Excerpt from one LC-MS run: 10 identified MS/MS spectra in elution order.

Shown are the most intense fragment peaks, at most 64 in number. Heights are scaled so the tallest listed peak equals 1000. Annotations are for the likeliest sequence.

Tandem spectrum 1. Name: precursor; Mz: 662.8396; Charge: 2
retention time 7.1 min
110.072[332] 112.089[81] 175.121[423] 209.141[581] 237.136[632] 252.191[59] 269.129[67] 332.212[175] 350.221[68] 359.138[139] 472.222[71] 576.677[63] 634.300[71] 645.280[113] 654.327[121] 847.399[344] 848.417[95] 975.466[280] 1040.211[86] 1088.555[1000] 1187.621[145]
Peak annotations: 175.121 is y(1), 975.466 is y(10), 1088.555 is y(11), 1187.621 is y(12), 237.136 is b(2), 350.221 is b(3), 332.212 is b(3)-H2O, 209.141 is a(2), 654.327 is precursor-NH3++, 110.072 is imm(H), 112.089 is imm(R-NH3)
Call: HVLQGGSGQNTAR [85%] or something unlisted [15%]
Precursor error: +0.2 ppm; Explained intensity: 78%; Backbone bonds with an ion: 4 of 12; Cleavage: one end was not made by the enzyme

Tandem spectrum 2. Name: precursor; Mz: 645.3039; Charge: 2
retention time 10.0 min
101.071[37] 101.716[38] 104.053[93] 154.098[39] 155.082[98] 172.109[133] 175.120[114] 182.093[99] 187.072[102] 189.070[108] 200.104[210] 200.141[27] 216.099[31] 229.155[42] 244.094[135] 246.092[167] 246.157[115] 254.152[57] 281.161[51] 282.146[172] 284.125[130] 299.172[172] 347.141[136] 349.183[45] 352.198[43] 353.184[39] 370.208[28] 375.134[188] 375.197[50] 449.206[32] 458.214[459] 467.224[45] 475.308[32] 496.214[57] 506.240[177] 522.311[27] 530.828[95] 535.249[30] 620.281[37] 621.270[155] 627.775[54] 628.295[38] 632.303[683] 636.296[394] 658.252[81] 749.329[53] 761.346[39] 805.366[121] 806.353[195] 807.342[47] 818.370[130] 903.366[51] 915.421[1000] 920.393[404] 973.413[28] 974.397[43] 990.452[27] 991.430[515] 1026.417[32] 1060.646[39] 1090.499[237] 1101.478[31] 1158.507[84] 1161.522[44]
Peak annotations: 175.120 is y(1), 246.157 is y(2), 375.197 is y(3), 506.240 is y(4), 621.270 is y(5), 749.329 is y(6), 806.353 is y(7), 920.393 is y(8), 991.430 is y(9), 496.214 is y(9)++, 1090.499 is y(10), 200.104 is b(2), 299.172 is b(3), 370.208 is b(4), 903.366 is y(8)-NH3, 973.413 is y(9)-H2O, 974.397 is y(9)-NH3, 182.093 is b(2)-H2O, 281.161 is b(3)-H2O, 282.146 is b(3)-NH3, 352.198 is b(4)-H2O, 353.184 is b(4)-NH3, 467.224 is b(5)-NH3, 101.071 is a(1), 172.109 is a(2), 636.296 is precursor-H2O++, 216.099 is int QN[+0.9840]-CO, 244.094 is int QN[+0.9840], 375.134 is int QN[+0.9840]M, 104.053 is imm(M)
Call: QAVANGQN[+0.9840]MEAR [95%]
Precursor error: +7.9 ppm; Explained intensity: 49%; Backbone bonds with an ion: 10 of 11

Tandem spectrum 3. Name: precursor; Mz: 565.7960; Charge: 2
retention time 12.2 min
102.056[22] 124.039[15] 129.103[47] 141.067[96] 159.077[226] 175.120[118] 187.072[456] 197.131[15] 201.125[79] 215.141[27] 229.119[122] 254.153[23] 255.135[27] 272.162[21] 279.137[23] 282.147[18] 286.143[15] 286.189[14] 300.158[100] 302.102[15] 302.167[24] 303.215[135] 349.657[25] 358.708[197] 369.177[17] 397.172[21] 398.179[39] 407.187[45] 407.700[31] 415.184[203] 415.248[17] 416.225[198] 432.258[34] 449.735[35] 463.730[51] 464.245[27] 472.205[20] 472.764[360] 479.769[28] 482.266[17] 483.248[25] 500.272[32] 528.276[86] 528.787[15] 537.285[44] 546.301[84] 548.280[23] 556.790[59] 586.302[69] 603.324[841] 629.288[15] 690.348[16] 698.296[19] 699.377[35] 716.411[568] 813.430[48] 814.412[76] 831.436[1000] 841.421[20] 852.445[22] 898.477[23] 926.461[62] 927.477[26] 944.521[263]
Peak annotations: 175.120 is y(1), 303.215 is y(2), 432.258 is y(3), 546.301 is y(4), 603.324 is y(5), 302.167 is y(5)++, 716.411 is y(6), 358.708 is y(6)++, 831.436 is y(7), 416.225 is y(7)++, 944.521 is y(8), 472.764 is y(8)++, 537.285 is y(9)++, 187.072 is b(2), 300.158 is b(3), 415.184 is b(4), 286.189 is y(2)-NH3, 586.302 is y(5)-NH3, 699.377 is y(6)-NH3, 813.430 is y(7)-H2O, 814.412 is y(7)-NH3, 282.147 is b(3)-H2O, 397.172 is b(4)-H2O, 159.077 is a(2), 272.162 is a(3), 556.790 is precursor-H2O++, 201.125 is int ID-CO, 229.119 is int ID, 286.143 is int DLG, 102.056 is imm(E)
Call: GEIDLGNEKR [99%]
Precursor error: +4.2 ppm; Explained intensity: 84%; Backbone bonds with an ion: 9 of 9; Cleavage: one end was not made by the enzyme

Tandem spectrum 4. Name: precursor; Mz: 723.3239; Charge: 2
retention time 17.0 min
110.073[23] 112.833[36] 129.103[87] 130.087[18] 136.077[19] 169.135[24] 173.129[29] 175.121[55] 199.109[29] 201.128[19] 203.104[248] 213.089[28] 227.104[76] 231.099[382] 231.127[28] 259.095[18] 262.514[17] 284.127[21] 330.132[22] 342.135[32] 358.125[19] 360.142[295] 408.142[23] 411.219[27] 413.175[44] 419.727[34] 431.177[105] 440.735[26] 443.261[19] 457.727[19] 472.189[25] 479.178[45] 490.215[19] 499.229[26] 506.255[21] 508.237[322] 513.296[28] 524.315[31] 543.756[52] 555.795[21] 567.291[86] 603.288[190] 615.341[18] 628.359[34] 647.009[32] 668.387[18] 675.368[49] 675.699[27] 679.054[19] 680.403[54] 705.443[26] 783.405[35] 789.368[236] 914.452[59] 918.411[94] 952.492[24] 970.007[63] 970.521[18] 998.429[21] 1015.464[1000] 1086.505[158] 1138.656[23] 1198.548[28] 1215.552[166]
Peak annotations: 175.121 is y(1), 603.288 is y(5), 789.368 is y(6), 918.411 is y(7), 1015.464 is y(8), 508.237 is y(8)++, 1086.505 is y(9), 543.756 is y(9)++, 1215.552 is y(10), 231.099 is b(2), 360.142 is b(3), 431.177 is b(4), 998.429 is y(8)-NH3, 499.229 is y(8)-H2O++, 213.089 is b(2)-H2O, 342.135 is b(3)-H2O, 203.104 is a(2), 199.109 is int PE-CO, 227.104 is int PE, 259.095 is int EE, 330.132 is int EEA
Call: TEEAPEWGNQER [99%]
Precursor error: +7.9 ppm; Explained intensity: 73%; Backbone bonds with an ion: 7 of 11; Cleavage: one end was not made by the enzyme

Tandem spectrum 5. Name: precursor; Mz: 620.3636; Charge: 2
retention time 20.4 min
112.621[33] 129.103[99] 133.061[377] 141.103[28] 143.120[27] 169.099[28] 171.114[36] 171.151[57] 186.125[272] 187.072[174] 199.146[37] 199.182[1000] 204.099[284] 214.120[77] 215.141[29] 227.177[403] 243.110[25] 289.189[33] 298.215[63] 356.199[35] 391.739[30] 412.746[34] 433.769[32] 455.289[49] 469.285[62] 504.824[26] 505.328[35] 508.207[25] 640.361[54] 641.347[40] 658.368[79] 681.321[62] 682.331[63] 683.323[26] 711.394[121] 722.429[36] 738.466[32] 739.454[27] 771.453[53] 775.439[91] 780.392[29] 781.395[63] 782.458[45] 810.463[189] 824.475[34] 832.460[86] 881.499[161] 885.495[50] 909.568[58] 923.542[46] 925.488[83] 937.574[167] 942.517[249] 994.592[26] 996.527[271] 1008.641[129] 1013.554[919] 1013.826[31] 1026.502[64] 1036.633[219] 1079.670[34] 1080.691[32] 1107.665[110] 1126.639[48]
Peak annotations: 133.061 is y(1), 204.099 is y(2), 658.368 is y(6), 771.453 is y(7), 885.495 is y(8), 942.517 is y(9), 1013.554 is y(10), 1126.639 is y(11), 227.177 is b(2), 298.215 is b(3), 469.285 is b(5), 738.466 is b(7), 433.769 is b(8)++, 1036.633 is b(10), 1107.665 is b(11), 187.072 is y(2)-NH3, 641.347 is y(6)-NH3, 925.488 is y(9)-NH3, 996.527 is y(10)-NH3, 199.182 is a(2), 1008.641 is a(10), 1079.670 is a(11), 143.120 is int AV-CO, 171.114 is int AV, 243.110 is int AGN
Call: LIAGNLRQAVAN [99%]
Precursor error: +2.5 ppm; Explained intensity: 66%; Backbone bonds with an ion: 10 of 11; Cleavage: one end was not made by the enzyme

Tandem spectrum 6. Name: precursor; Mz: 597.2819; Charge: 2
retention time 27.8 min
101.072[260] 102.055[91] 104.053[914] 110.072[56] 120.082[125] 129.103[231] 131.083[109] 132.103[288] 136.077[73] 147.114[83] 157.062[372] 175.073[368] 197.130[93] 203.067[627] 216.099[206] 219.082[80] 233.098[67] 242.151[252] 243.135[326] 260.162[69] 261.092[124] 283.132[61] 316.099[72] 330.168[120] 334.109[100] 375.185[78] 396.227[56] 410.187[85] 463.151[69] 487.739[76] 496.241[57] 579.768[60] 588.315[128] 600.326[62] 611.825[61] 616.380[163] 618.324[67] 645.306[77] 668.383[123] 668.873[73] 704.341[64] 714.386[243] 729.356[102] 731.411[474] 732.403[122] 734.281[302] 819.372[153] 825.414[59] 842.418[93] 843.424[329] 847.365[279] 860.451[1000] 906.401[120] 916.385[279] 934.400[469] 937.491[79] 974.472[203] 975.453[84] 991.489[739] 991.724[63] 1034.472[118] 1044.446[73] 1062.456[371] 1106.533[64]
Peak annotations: 132.103 is y(1), 260.162 is y(2), 616.380 is y(5), 731.411 is y(6), 860.451 is y(7), 991.489 is y(8), 203.067 is b(2), 334.109 is b(3), 463.151 is b(4), 734.281 is b(6), 847.365 is b(7), 934.400 is b(8), 1062.456 is b(9), 242.151 is y(2)-H2O, 243.135 is y(2)-NH3, 330.168 is y(3)-NH3, 714.386 is y(6)-NH3, 843.424 is y(7)-NH3, 974.472 is y(8)-NH3, 487.739 is y(8)-NH3++, 316.099 is b(3)-H2O, 916.385 is b(8)-H2O, 1044.446 is b(9)-H2O, 175.073 is a(2), 819.372 is a(7), 906.401 is a(8), 216.099 is int SQ, 233.098 is int ME-CO, 261.092 is int ME, 101.072 is imm(Q), 102.055 is imm(E), 104.053 is imm(M)
Call: SDMEDRLSQL [99%]
Precursor error: +8.2 ppm; Explained intensity: 75%; Backbone bonds with an ion: 8 of 9; Cleavage: one end was not made by the enzyme

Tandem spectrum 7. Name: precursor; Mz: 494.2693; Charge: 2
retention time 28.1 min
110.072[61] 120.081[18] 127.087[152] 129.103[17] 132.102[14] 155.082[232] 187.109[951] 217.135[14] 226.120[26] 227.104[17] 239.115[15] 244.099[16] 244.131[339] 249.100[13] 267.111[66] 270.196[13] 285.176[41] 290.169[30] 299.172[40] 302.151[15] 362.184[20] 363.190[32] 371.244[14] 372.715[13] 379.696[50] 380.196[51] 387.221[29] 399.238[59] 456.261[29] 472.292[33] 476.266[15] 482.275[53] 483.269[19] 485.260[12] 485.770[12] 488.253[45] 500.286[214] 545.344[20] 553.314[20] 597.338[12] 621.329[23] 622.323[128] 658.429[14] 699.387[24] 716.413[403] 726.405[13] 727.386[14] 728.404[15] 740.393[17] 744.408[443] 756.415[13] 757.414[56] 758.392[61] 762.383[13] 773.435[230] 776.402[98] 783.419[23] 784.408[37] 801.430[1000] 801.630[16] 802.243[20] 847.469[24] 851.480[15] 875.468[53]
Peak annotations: 187.109 is y(2), 244.131 is y(3), 488.253 is y(5), 270.196 is b(2), 399.238 is b(3), 500.286 is b(4), 597.338 is b(5), 299.172 is b(5)++, 744.408 is b(6), 801.430 is b(7), 226.120 is y(3)-H2O, 482.275 is b(4)-H2O, 290.169 is b(5)-H2O++, 727.386 is b(6)-NH3, 783.419 is b(7)-H2O, 784.408 is b(7)-NH3, 371.244 is a(3), 472.292 is a(4), 716.413 is a(6), 773.435 is a(7), 485.260 is precursor-H2O++, 127.087 is int GP-CO, 155.082 is int GP, 302.151 is int PFG, 120.081 is imm(F)
Call: RLETPFGPA [99%]
Precursor error: +5.6 ppm; Explained intensity: 79%; Backbone bonds with an ion: 6 of 8; Cleavage: one end was not made by the enzyme

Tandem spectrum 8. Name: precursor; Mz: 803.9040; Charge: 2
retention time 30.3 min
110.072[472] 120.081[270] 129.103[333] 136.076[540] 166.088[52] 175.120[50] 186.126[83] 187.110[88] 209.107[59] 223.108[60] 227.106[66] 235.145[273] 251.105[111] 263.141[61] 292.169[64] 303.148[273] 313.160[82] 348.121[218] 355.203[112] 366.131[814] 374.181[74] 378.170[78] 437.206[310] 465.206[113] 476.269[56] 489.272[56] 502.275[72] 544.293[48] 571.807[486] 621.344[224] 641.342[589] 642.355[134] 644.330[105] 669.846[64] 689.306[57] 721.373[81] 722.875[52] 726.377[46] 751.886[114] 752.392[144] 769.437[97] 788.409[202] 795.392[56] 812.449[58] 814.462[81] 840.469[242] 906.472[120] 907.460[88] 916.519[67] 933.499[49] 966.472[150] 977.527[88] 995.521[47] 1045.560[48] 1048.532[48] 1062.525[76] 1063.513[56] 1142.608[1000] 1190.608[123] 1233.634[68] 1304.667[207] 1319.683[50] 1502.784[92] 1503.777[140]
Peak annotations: 166.088 is y(1), 303.148 is y(2), 374.181 is y(3), 544.293 is y(5), 641.342 is y(6), 788.409 is y(7), 916.519 is y(8), 1045.560 is y(9), 1142.608 is y(10), 571.807 is y(10)++, 621.344 is y(11)++, 251.105 is b(2), 366.131 is b(3), 465.206 is b(4), 966.472 is b(8), 1063.513 is b(9), 1233.634 is b(11), 1304.667 is b(12), 721.373 is b(13)++, 669.846 is y(12)-H2O++, 348.121 is b(3)-H2O, 644.330 is b(12)-NH3++, 223.108 is a(2), 437.206 is a(4), 795.392 is precursor-NH3++, 209.107 is int AH, 227.106 is int PE, 355.203 is int PEK, 476.269 is int PGIAH, 502.275 is int PEKF, 110.072 is imm(H), 120.081 is imm(F), 136.076 is imm(Y)
Call: YSDVPEKFPGIAHF [99%]
Precursor error: +6.7 ppm; Explained intensity: 70%; Backbone bonds with an ion: 11 of 13; Cleavage: one end was not made by the enzyme

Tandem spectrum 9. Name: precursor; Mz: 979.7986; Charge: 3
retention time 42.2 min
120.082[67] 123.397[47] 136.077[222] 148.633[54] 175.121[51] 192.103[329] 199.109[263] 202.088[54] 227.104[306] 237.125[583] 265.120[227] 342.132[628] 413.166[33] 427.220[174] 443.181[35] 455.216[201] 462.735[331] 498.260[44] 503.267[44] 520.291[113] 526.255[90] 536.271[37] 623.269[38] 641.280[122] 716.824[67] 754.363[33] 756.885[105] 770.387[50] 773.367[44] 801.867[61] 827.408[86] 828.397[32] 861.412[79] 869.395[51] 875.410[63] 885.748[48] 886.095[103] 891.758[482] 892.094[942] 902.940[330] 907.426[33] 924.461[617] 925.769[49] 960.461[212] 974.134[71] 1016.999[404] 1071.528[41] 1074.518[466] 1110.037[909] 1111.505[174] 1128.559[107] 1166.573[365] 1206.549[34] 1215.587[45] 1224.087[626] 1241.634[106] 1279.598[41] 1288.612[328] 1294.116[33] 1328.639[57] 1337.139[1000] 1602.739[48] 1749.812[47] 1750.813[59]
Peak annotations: 175.121 is y(1), 520.291 is y(4), 770.387 is y(6), 827.408 is y(7), 924.461 is y(8), 462.735 is y(8)++, 1071.528 is y(9), 536.271 is y(9)++, 1128.559 is y(10), 1241.634 is y(11), 756.885 is y(13)++, 902.940 is y(15)++, 960.461 is y(16)++, 1016.999 is y(17)++, 1074.518 is y(18)++, 1110.037 is y(19)++, 1166.573 is y(20)++, 1224.087 is y(21)++, 1288.612 is y(22)++, 1337.139 is y(23)++, 891.758 is y(23)+++, 265.120 is b(2), 503.267 is y(4)-NH3, 907.426 is y(8)-NH3, 1215.587 is y(21)-NH3++, 1279.598 is y(22)-H2O++, 1328.639 is y(23)-NH3++, 237.125 is a(2), 974.134 is precursor-NH3+++, 199.109 is int TP, 227.104 is int PE, 342.132 is int PED, 443.181 is int TPED, 455.216 is int PEDI, 526.255 is int PEDIA, 641.280 is int PEDIAD, 120.082 is imm(F), 136.077 is imm(Y), 892.094 is y(23)+++ isotope
Call: YTPEDIADLDYERDLGFPGSYPFTR [99%]
Precursor error: +8.0 ppm; Explained intensity: 86%; Backbone bonds with an ion: 18 of 24; Cleavage: one end was not made by the enzyme

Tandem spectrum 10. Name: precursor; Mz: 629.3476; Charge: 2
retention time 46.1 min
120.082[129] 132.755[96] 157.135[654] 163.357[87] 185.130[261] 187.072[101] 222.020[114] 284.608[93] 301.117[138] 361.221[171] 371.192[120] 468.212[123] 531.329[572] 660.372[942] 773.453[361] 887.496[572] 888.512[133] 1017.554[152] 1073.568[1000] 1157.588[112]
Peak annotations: 361.221 is y(3), 531.329 is y(5), 660.372 is y(6), 773.453 is y(7), 887.496 is y(8), 1073.568 is y(10), 185.130 is b(2), 371.192 is b(4), 468.212 is b(5)-NH3, 157.135 is a(2), 187.072 is int GE, 301.117 is int GEN
Call: ALGENIEGLSVR [99%]
Precursor error: +6.5 ppm; Explained intensity: 85%; Backbone bonds with an ion: 6 of 11; Cleavage: one end was not made by the enzyme

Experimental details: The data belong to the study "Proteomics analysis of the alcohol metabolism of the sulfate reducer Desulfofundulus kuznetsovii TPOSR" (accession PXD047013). organism=Desulfofundulus sp. TPOSR. Experimental condition: strain: TPOSR (DSM 110707); genome: GCF_011393055.1; material: cells; treatment: methanol (20 mM) as electron donor; time: mid-exponential phase. Digest: trypsin. The peptide ions were fragmented by HCD; the mass spectrometer was Orbitrap Exploris 480.